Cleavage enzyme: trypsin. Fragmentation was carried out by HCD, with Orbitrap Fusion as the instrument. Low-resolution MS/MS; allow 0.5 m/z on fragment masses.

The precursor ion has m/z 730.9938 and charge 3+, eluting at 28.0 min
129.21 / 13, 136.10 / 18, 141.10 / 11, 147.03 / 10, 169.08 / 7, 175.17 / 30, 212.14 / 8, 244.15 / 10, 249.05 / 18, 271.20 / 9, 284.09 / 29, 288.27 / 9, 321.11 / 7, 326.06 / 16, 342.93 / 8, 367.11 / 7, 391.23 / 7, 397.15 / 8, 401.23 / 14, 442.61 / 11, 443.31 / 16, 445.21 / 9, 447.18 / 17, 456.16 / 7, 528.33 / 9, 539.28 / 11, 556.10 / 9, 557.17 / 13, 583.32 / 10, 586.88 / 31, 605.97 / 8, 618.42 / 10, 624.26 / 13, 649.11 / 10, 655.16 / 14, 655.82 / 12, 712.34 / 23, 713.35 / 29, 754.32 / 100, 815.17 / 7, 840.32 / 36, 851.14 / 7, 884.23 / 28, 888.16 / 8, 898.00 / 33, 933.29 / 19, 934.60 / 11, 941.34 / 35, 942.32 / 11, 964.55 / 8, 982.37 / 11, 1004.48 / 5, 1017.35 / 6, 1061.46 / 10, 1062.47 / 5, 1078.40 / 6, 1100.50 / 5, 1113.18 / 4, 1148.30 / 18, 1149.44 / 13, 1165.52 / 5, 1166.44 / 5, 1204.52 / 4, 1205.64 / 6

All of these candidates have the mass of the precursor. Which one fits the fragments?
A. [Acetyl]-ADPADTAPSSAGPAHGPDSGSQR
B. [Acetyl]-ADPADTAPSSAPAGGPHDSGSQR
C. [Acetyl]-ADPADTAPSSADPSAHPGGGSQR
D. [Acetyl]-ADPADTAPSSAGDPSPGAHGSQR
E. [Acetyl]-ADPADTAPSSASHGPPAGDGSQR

The answer is E.

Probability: 0.99
Ion assignments:
175.17  y1
326.06  b3
391.23  b8²⁺
397.15  b4
442.61  y9²⁺
447.18  y4
557.17  b12²⁺
583.32  y12²⁺
655.16  y21³⁺
754.32  y16²⁺
815.17  b18²⁺
840.32  y18²⁺
884.23  y9
898.00  y19²⁺
933.29  y20²⁺
941.34  y10
942.32  y10 M+1
982.37  y21²⁺
1061.46  y11-NH3
1062.47  y11-NH3 M+1
1078.40  y11
1165.52  y12